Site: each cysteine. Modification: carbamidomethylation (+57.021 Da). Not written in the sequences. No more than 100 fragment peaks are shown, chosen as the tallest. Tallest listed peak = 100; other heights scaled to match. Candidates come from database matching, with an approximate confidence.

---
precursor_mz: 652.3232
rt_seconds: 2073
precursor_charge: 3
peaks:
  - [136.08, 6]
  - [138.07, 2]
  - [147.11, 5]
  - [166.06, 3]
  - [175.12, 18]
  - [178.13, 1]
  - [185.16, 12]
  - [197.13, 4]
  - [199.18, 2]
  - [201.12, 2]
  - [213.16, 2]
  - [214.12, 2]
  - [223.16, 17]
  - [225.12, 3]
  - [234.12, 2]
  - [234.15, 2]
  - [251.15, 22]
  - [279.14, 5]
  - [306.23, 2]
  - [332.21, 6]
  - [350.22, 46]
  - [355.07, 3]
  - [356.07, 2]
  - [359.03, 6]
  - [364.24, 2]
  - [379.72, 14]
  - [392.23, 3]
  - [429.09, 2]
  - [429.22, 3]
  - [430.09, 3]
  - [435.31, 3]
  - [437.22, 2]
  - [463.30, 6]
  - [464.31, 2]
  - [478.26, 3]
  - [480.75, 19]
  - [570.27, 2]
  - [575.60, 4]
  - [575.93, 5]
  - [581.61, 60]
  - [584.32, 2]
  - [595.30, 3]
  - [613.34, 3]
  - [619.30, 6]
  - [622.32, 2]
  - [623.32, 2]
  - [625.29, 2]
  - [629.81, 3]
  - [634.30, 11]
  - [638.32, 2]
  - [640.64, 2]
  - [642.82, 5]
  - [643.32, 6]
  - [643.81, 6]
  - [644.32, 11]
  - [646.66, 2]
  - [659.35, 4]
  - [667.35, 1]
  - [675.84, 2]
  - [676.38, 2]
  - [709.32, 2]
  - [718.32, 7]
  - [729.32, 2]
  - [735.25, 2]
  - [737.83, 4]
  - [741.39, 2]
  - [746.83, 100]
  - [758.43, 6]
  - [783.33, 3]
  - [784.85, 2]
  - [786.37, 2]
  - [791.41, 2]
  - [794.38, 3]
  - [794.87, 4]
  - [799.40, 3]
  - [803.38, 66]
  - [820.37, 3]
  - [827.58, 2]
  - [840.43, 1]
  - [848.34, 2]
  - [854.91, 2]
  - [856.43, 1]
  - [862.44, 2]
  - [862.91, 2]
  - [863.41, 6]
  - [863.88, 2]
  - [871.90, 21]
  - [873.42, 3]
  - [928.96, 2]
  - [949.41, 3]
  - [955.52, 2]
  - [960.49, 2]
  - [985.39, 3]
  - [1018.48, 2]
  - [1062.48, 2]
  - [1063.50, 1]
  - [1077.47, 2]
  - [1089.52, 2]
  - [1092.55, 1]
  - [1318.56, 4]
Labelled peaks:
y14^2 746.83
y15^2 803.38
y16^3 581.61
b3 350.22
int IH 251.15
y16^2 871.90
y8^2 480.75
y1 175.12
int IH-CO 223.16
y6^2 379.72
a2 185.16
y13^2 718.32
b4 463.30
y6 758.43
b3-H2O 332.21
y17^3 619.30
y14-H2O^2 737.83
y15-H2O^2 iso1 794.87
y15-H2O^2 794.38
y3-NH3 429.22
y5-NH3 613.34
a4 435.31
b9-H2O 862.44
y11^2 625.29
int IHL 364.24
b2 213.16
y13-H2O^2 709.32
y8 960.49
y6-NH3 741.39
y7-NH3 856.43
Assignment: VIHLGEGSSDSDQAIRDR (confidence 90%)
Error: -1.4 ppm | Intensity explained: 70% | Backbone bonds with an ion: 9 of 17 | From protein: Protein FAM234A (Fam234a, Q8C0Z1) | Position in protein: 528-545 | Taxon: Mus musculus | Precursor neutral mass: 1953.948 Da | Order not shown by the fragments: E6-G7, S8-D10, S11-D12, Q13-D17

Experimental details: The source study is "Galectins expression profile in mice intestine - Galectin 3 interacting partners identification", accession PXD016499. Species: Mus musculus. Sample details: strain: C57BL/6; material: jejunum enterocytes. Protease for the digest: trypsin. Fragmentation method: HCD.